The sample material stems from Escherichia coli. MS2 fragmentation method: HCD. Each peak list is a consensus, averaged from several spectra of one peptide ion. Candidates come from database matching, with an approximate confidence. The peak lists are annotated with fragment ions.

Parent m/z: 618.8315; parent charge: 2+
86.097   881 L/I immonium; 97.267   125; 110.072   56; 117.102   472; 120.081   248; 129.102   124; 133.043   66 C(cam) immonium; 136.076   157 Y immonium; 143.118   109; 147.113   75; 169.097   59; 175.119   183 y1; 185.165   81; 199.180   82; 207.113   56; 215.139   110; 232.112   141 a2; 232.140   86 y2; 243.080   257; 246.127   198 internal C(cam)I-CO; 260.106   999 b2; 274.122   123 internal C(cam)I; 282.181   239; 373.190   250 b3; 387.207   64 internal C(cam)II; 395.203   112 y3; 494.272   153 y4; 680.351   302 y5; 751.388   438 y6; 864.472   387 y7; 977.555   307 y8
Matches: {"VC(cam)IIAWVYGR": 0.99}
Mods: carbamidomethylation on C2 | Share of listed intensity explained: 70% | Bond coverage: 8 of 9 | Protein match: Acylphosphatase (yccX, P0AB65) | Taxon: Escherichia coli | Residues whose order the peaks leave open: V1-C2